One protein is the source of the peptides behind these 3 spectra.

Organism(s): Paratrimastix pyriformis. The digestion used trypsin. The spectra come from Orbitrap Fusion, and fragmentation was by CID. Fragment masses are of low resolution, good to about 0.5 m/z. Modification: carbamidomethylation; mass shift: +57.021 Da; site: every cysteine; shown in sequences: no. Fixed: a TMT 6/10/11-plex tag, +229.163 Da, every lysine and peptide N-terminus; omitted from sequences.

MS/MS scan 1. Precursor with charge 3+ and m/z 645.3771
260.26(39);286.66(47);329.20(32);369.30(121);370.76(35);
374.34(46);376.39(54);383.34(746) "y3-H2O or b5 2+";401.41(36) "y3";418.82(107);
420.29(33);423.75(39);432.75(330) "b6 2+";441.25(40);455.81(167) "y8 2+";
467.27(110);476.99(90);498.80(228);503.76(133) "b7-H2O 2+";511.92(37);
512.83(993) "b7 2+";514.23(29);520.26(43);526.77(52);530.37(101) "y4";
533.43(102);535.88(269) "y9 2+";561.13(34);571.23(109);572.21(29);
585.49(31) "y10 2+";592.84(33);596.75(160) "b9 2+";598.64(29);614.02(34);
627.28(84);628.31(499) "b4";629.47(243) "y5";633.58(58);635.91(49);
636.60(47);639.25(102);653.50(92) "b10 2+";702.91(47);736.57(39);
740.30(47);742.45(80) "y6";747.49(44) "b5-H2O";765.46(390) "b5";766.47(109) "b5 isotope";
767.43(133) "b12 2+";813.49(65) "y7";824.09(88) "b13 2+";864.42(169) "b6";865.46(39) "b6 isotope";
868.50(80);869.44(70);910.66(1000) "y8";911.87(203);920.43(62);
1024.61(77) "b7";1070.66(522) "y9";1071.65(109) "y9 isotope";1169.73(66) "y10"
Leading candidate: IGIDHVCPALVELLR
Posterior probability: 99%

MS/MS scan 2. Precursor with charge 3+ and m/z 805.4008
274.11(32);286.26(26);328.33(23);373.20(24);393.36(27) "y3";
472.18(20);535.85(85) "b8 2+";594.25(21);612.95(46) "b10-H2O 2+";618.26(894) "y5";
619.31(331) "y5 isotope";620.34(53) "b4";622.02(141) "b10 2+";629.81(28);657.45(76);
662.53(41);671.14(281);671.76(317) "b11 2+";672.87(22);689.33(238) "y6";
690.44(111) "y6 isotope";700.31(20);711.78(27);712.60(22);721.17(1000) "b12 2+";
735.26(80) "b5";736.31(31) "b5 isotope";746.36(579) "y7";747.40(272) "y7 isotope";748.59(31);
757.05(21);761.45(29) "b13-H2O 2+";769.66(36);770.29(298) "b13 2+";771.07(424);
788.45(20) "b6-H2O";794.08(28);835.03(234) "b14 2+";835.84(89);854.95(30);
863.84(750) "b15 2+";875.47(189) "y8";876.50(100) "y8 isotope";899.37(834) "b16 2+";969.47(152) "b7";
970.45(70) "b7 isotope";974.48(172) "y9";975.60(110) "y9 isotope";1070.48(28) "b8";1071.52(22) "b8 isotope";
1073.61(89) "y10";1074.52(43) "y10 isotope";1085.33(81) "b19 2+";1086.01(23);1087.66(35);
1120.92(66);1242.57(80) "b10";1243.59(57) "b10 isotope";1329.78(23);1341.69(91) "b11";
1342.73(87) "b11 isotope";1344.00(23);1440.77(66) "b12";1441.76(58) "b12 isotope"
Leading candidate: GMTTDAYTGDVVVEGAPQFAR
Posterior probability: 99%

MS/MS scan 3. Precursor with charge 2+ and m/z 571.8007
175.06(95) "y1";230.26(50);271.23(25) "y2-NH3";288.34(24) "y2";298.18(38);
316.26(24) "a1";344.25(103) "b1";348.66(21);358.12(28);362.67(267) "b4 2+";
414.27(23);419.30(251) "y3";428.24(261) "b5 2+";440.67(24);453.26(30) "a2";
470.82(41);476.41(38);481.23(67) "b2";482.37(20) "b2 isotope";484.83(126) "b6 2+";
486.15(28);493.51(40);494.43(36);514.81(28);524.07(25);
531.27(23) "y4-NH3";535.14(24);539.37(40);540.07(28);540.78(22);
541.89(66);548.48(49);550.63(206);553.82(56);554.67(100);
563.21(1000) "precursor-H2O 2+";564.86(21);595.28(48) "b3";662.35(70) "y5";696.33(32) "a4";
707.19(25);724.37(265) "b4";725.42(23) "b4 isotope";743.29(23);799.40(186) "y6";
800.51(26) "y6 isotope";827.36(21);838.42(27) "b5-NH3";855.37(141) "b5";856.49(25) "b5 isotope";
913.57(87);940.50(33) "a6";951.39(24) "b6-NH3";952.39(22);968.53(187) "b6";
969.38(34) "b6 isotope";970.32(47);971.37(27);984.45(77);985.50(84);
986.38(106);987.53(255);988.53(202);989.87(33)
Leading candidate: NHNEMLR
Posterior probability: 99%

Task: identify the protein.
Uncharacterized protein (PAPYR_7483, A0ABQ8UD57).